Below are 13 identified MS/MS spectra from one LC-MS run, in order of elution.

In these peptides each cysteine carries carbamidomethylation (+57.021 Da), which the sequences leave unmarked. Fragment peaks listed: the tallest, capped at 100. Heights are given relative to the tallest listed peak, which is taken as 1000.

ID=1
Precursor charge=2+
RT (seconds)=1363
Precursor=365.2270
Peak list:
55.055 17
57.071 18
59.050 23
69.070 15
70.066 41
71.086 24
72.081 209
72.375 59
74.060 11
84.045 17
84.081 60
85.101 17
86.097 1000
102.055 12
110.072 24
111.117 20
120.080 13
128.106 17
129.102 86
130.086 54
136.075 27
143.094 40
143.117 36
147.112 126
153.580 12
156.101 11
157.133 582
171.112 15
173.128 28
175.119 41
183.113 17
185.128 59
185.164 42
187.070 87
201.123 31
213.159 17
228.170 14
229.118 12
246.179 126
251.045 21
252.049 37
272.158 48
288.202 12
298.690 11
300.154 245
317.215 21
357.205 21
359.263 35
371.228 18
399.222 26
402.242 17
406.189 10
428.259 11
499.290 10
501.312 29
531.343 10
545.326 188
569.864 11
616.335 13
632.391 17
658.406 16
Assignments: 147.112 y(1) +K | 246.179 y(2) +V | 359.263 y(3) +I | 545.326 y(5) +GE | 658.406 y(6) +L | 185.128 b(2) +AL | 129.102 y(1)-H2O | 130.086 y(1)-NH3 | 228.170 y(2)-H2O | 157.133 a(2) | 143.117 internal LG-CO | 171.112 internal LG | 185.164 internal IV-CO | 187.070 internal GE | 213.159 internal IV | 300.154 internal LGE | 399.222 internal GEIV | 72.081 imm V | 84.045 imm E-H2O | 84.081 imm K-NH3 | 86.097 imm L/I | 102.055 imm E
Proposed peptides: {"ALGEIVK": "95%"}

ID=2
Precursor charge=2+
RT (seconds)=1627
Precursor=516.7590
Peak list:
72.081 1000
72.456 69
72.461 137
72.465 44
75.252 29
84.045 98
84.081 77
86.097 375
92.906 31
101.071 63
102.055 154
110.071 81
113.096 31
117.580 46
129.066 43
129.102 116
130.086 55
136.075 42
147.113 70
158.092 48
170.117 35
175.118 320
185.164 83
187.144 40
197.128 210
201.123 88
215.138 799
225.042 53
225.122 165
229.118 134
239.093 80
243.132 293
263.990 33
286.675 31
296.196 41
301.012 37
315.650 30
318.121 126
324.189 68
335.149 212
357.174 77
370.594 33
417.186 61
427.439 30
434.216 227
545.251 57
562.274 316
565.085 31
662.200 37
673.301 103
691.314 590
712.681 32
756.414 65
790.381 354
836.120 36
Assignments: 175.118 y(1) +R | 335.149 y(2) +C | 434.216 y(3) +V | 562.274 y(4) +Q | 691.314 y(5) +E | 790.381 y(6) +V | 243.132 b(2) +EL | 158.092 y(1)-NH3 | 318.121 y(2)-NH3 | 417.186 y(3)-NH3 | 545.251 y(4)-NH3 | 673.301 y(5)-H2O | 225.122 b(2)-H2O | 324.189 b(3)-H2O | 102.055 a(1) | 215.138 a(2) | 201.123 internal VE-CO | 229.118 internal VE | 357.174 internal VEQ | 72.081 imm V | 84.045 imm E-H2O | 86.097 imm L/I | 101.071 imm Q
Proposed peptides: {"ELVEQVCR": "99%"}

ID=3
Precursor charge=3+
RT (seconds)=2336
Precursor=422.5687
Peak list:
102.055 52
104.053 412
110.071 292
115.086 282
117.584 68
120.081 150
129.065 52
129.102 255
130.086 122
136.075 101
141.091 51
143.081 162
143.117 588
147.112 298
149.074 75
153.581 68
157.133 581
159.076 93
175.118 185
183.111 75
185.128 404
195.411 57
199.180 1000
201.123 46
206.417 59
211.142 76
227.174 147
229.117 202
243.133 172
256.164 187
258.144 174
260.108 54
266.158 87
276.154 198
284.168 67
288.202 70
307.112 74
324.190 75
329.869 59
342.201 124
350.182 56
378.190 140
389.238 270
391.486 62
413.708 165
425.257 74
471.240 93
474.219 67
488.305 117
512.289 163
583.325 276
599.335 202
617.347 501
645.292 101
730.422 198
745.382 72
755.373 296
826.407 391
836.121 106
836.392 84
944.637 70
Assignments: 175.118 y(1) +R | 288.202 y(2) +L | 425.257 y(3) +H | 512.289 y(4) +S | 583.325 y(5) +A | 755.373 y(7) +GD | 378.190 y(7)++ | 826.407 y(8) +A | 413.708 y(8)++ | 143.081 b(2) +AA | 256.164 b(3) +L | 115.086 a(2) | 110.071 imm H
Proposed peptides: {"AALAIAGDASHLR": "99%"}

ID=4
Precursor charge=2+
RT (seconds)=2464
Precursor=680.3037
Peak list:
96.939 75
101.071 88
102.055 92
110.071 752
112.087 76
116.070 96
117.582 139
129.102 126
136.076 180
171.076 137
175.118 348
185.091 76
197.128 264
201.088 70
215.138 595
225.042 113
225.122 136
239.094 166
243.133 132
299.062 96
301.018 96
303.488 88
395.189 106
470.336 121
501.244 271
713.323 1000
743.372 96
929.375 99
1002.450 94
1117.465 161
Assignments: 175.118 y(1) +R | 501.244 y(3) +YY | 713.323 y(5) +PD | 1117.465 y(9) | 243.133 b(2) +EL | 225.122 b(2)-H2O | 102.055 a(1) | 215.138 a(2) | 112.087 imm R-NH3 | 136.076 imm Y
Proposed peptides: {"ELSTTDPDYYR": "90%"}

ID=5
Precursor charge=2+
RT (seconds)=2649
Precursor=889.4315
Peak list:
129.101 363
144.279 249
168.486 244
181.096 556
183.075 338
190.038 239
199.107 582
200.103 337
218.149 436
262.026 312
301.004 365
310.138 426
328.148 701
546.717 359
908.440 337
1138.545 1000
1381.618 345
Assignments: 218.149 y(2) +AK | 908.440 y(9) | 1138.545 y(11) +TE | 200.103 b(2) +AQ | 129.101 y(1)-H2O | 183.075 b(2)-NH3 | 310.138 internal PTE-H2O | 328.148 internal PTE
Proposed peptides: {"AQPTEITENSSSMAIAK": "90%"}

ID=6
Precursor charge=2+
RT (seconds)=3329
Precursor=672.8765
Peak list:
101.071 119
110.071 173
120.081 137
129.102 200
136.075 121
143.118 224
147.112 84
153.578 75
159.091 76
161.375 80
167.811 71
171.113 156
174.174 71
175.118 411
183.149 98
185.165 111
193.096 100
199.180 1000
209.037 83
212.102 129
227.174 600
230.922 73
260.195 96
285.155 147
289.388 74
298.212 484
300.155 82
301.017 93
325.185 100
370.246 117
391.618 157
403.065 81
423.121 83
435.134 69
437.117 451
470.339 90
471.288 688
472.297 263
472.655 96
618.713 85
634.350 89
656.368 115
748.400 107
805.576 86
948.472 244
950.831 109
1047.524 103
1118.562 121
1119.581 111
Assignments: 147.112 y(1) +K | 260.195 y(2) +L | 471.288 y(4) +PN | 634.350 y(5) +Y | 748.400 y(6) +N | 948.472 y(8) +AE | 1047.524 y(9) +V | 1118.562 y(10) +A | 227.174 b(2) +LI | 298.212 b(3) +A | 129.102 y(1)-H2O | 199.180 a(2) | 143.118 internal AV-CO | 171.113 internal AV | 212.102 internal PN | 300.155 internal VAE | 325.185 internal PNL | 136.075 imm Y
Proposed peptides: {"LIAVAENYPNLK": "99%"}

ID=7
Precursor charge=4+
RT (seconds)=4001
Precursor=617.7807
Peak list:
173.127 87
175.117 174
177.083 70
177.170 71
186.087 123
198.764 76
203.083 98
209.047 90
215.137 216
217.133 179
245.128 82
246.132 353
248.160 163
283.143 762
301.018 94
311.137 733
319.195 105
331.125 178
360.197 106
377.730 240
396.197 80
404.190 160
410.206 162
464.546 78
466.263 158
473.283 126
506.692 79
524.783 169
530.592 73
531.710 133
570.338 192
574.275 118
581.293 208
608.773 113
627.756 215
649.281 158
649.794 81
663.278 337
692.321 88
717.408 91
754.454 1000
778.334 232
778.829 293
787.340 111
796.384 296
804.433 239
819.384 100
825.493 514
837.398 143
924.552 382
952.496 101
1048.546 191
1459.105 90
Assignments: 248.160 y(2) +TK | 319.195 y(3) +A | 466.263 y(4) +F | 581.293 y(5) +D | 796.384 y(7) +SQ | 837.398 b(6) | 627.756 b(9)++ +PCC | 663.278 b(10)++ +A | 787.340 b(12)++ +FT | 692.321 y(6)-NH3 | 819.384 b(6)-H2O | 410.206 b(6)-H2O++ | 778.334 b(12)-H2O++ | 778.829 b(12)-NH3++ | 215.137 a(2) | 331.125 internal SQD
Proposed peptides: {"EIWDRHPCCAFTVSQDFATK": "90%"}
Another precursor seems to contribute: GQPFSFPLGAGR [z=2] - 175.117 y(1) | 186.087 b(2) | 360.197 y(4) | 473.283 y(5) | 570.338 y(6) | 804.433 y(8)

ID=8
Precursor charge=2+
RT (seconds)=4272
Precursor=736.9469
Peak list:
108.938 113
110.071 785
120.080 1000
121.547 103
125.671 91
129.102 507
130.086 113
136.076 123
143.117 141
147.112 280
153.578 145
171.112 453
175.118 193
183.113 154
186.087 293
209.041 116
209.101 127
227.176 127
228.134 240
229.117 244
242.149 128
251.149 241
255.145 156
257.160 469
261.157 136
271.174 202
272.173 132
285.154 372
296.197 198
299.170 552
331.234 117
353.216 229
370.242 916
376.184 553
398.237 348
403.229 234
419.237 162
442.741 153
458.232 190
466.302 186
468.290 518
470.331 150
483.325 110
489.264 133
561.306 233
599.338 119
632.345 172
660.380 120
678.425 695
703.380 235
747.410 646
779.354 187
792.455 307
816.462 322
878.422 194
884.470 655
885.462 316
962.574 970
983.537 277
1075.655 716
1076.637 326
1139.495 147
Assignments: 147.112 y(1) +K | 331.234 y(3) +AL | 468.290 y(4) +H | 678.425 y(6) +PL | 962.574 y(9) +GLN | 1075.655 y(10) +L | 171.112 b(2) +LG | 242.149 b(3) +A | 299.170 b(4) +G | 398.237 b(5) +V | 129.102 y(1)-H2O | 130.086 y(1)-NH3 | 143.117 a(2) | 271.174 a(4) | 370.242 a(5) | 186.087 internal GAG | 228.134 internal AGV | 285.154 internal GLN | 419.237 internal PLHA | 110.071 imm H
Proposed peptides: {"LGAGVLGLNPLHALK": "99%"}
Another precursor seems to contribute: LDFLVHSVAFAPR [z=2] - 175.118 y(1) | 229.117 b(2) | 272.173 y(2) | 376.184 b(3) | 660.380 y(6) | 747.410 y(7) | 884.470 y(8) | 983.537 y(9)

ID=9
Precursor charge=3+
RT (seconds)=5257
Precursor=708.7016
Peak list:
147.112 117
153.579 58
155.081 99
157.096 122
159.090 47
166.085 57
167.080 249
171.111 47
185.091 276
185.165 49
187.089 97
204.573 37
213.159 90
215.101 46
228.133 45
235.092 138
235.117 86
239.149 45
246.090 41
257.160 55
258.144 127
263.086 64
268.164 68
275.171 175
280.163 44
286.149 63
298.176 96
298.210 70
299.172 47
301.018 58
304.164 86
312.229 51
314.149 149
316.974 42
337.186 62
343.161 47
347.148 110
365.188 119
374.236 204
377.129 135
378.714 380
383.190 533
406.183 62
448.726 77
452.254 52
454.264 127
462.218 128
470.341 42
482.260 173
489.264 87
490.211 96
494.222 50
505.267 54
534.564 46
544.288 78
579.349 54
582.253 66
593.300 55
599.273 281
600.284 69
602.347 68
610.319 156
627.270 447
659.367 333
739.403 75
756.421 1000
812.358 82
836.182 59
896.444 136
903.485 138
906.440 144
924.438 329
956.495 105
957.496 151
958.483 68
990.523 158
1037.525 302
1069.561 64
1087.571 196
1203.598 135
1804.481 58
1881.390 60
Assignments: 147.112 y(1) +K | 275.171 y(2) +Q | 374.236 y(3) +V | 489.264 y(4) +D | 602.347 y(5) +L | 659.367 y(6) +G | 756.421 y(7) +P | 378.714 y(7)++ | 903.485 y(8) +F | 990.523 y(9) +S | 1087.571 y(10) +P | 544.288 y(10)++ | 263.086 b(2) +MM | 377.129 b(3) +N | 490.211 b(4) +I | 627.270 b(5) +H | 406.183 b(7)++ +PS | 924.438 b(8) +L | 1037.525 b(9) +L | 257.160 y(2)-H2O | 258.144 y(2)-NH3 | 739.403 y(7)-NH3 | 1069.561 y(10)-H2O | 1203.598 b(11)-H2O | 235.092 a(2) | 462.218 a(4) | 599.273 a(5) | 896.444 a(8) | 155.081 internal PG | 157.096 internal PS-CO | 167.080 internal PS-H2O | 171.111 internal GL | 185.091 internal PS | 215.101 internal DV | 228.133 internal NI | 235.117 internal HP | 246.090 internal MN | 268.164 internal PGL | 280.163 internal PSL-H2O | 298.176 internal PSL | 343.161 internal DVQ | 365.188 internal NIH | 383.190 internal PGLD | 482.260 internal PGLDV | 610.319 internal PGLDVQ
Proposed peptides: {"MMNIHPSLLPSFPGLDVQK": "99%"}

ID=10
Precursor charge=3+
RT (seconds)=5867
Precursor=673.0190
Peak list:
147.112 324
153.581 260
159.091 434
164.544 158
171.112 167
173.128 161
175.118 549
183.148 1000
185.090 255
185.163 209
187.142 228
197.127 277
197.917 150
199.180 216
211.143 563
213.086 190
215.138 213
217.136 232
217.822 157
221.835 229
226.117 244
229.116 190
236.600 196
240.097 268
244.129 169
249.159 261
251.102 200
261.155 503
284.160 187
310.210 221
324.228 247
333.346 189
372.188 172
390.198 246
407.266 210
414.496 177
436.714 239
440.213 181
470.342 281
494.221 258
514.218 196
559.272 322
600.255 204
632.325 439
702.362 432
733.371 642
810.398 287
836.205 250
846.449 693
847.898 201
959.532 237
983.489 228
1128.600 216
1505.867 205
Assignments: 147.112 y(1) +K | 261.155 y(2) +N | 390.198 y(3) +E | 632.325 y(5) +IE | 733.371 y(6) +T | 846.449 y(7) +L | 959.532 y(8) +I | 559.272 b(5) | 244.129 y(2)-NH3 | 372.188 y(3)-H2O | 185.090 b(2)-H2O | 284.160 b(3)-H2O | 324.228 internal PIL
Proposed peptides: {"TTVEQIMSAPILTIEENK": "90%"}

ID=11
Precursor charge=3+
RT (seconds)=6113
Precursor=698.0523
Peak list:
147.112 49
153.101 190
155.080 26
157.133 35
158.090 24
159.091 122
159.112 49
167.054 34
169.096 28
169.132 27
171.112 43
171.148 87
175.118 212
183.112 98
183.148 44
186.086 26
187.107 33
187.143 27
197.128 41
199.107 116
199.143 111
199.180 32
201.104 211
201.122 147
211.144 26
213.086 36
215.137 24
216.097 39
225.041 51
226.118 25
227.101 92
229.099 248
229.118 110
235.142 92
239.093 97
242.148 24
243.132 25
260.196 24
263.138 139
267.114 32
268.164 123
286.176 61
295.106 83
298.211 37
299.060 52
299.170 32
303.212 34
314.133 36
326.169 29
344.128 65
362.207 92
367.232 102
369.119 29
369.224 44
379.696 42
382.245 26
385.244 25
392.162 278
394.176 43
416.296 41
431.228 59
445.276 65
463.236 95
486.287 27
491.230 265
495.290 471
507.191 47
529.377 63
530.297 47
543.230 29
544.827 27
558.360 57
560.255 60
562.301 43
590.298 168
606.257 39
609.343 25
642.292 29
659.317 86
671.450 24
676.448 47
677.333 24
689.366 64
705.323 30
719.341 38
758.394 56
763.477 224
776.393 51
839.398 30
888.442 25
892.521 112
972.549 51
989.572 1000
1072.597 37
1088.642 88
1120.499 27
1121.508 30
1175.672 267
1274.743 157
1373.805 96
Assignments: 175.118 y(1) +R | 303.212 y(2) +K | 416.296 y(3) +L | 529.377 y(4) +L | 676.448 y(5) +F | 763.477 y(6) +S | 382.245 y(6)++ | 892.521 y(7) +E | 989.572 y(8) +P | 495.290 y(8)++ | 1088.642 y(9) +V | 544.827 y(9)++ | 1175.672 y(10) +S | 1274.743 y(11) +V | 1373.805 y(12) +V | 229.118 b(2) +ID | 326.169 b(3) +P | 719.341 b(6) +MYV | 158.090 y(1)-NH3 | 972.549 y(8)-NH3 | 486.287 y(8)-H2O++ | 201.122 a(2) | 268.164 internal VVS-H2O | 286.176 internal VVS | 298.211 internal VVV | 314.133 internal PES | 344.128 internal DPM | 362.207 internal YVV | 385.244 internal VVVS | 392.162 internal PMY | 394.176 internal MYV | 491.230 internal PMYV | 507.191 internal DPMY | 590.298 internal PMYVV | 689.366 internal PMYVVV
Proposed peptides: {"IDPMYVVVSVPESFLLKR": "99%"}

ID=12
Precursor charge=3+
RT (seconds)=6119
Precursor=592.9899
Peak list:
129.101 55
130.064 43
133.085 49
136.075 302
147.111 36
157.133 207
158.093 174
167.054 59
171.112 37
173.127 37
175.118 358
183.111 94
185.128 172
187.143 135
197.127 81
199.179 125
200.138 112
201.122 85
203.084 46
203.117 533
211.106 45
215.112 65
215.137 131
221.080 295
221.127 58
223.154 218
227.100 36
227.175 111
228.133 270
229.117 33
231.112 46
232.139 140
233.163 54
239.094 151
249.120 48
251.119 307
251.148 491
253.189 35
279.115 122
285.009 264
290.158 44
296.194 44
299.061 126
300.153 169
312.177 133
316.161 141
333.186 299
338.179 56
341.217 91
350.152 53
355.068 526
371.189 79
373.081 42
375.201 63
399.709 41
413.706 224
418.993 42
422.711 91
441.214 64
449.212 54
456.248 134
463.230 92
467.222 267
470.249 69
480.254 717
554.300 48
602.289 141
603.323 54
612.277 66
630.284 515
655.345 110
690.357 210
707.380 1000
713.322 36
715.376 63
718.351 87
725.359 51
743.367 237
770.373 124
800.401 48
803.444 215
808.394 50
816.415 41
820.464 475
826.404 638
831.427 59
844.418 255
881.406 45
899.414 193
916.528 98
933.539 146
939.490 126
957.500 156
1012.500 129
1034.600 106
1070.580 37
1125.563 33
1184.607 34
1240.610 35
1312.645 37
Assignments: 175.118 y(1) +R | 232.139 y(2) +G | 333.186 y(3) +T | 480.254 y(4) +F | 707.380 y(6) +NL | 820.464 y(7) +L | 933.539 y(8) +L | 1034.600 y(9) +T | 251.148 b(2) +HL | 338.179 b(3) +S | 467.222 b(4) +E | 630.284 b(5) +Y | 743.367 b(6) +L | 844.418 b(7) +T | 422.711 b(7)++ | 957.500 b(8) +L | 1070.580 b(9) +L | 158.093 y(1)-NH3 | 215.112 y(2)-NH3 | 316.161 y(3)-NH3 | 463.230 y(4)-NH3 | 690.357 y(6)-NH3 | 803.444 y(7)-NH3 | 916.528 y(8)-NH3 | 449.212 b(4)-H2O | 612.277 b(5)-H2O | 725.359 b(6)-H2O | 826.404 b(7)-H2O | 413.706 b(7)-H2O++ | 939.490 b(8)-H2O | 470.249 b(8)-H2O++ | 223.154 a(2) | 602.289 a(5) | 715.376 a(6) | 816.415 a(7) | 173.127 internal LS-CO | 183.111 internal LS-H2O | 187.143 internal LT-CO | 197.127 internal LT-H2O | 199.179 internal LL-CO | 200.138 internal LN-CO | 201.122 internal LS | 215.137 internal LT | 221.127 internal FT-CO | 227.175 internal LL | 228.133 internal LN | 231.112 internal FT-H2O | 249.120 internal FT | 341.217 internal LLN | 375.201 internal NLF | 136.075 imm Y
Proposed peptides: {"HLSEYLTLLNLFTGR": "99%"}
Another precursor seems to contribute: FMALADLLEDTLEHR [z=3] - 279.115 b(2) | 312.177 y(2) | 350.152 b(3) | 441.214 y(3) | 554.300 y(4) | 655.345 y(5) | 770.373 y(6) | 899.414 y(7) | 1012.500 y(8) | 1240.610 y(10)

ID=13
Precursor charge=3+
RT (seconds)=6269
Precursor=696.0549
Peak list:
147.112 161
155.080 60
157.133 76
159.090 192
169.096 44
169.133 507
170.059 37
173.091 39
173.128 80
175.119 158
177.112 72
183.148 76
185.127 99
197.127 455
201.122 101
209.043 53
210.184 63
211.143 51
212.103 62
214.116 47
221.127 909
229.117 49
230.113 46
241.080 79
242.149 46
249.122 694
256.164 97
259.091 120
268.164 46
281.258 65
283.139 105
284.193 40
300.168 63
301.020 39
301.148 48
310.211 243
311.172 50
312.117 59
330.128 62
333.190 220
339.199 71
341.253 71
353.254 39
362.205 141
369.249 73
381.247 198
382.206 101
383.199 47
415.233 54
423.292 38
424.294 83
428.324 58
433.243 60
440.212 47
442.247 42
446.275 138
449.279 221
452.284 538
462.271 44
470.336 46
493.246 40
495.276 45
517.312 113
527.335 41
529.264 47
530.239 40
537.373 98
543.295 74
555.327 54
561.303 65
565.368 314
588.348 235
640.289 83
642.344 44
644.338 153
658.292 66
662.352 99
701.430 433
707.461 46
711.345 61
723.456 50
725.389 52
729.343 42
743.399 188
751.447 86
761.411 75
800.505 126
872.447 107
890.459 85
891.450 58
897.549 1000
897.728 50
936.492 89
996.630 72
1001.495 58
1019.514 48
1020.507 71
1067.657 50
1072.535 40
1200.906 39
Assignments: 147.112 y(1) +K | 333.190 y(2) +W | 446.275 y(3) +L | 517.312 y(4) +A | 588.348 y(5) +A | 701.430 y(6) +L | 800.505 y(7) +V | 897.549 y(8) +P | 449.279 y(8)++ | 996.630 y(9) +V | 1067.657 y(10) +A | 249.122 b(2) +TF | 362.205 b(3) +I | 433.243 b(4) +A | 561.303 b(6) +GA | 662.352 b(7) +T | 761.411 b(8) +V | 890.459 b(9) +E | 1019.514 b(10) +E | 415.233 b(4)-H2O | 543.295 b(6)-H2O | 644.338 b(7)-H2O | 743.399 b(8)-H2O | 872.447 b(9)-H2O | 1001.495 b(10)-H2O | 1072.535 b(11)-H2O | 221.127 a(2) | 155.080 internal AT-H2O | 157.133 internal IA-CO | 169.133 internal VP-CO | 173.091 internal AT | 173.128 internal TV-CO | 185.127 internal IA | 197.127 internal VP | 201.122 internal TV | 212.103 internal GAT-H2O | 229.117 internal VE | 230.113 internal GAT | 241.080 internal EE-H2O | 242.149 internal IAG | 256.164 internal LAA | 259.091 internal EE | 268.164 internal AVP | 300.168 internal LW | 301.148 internal AGAT | 310.211 internal PVL | 312.117 internal EEA-H2O | 330.128 internal EEA | 369.249 internal LAAL | 381.247 internal PVLA | 452.284 internal PVLAA | 565.368 internal PVLAAL | 159.090 imm W
Proposed peptides: {"TFIAGATVEEAVPVLAALWK": "99%"}

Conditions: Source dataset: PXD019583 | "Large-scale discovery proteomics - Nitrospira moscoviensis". Organism: Nitrospira moscoviensis. Peptides were generated by digestion with trypsin. Source instrument: Q Exactive.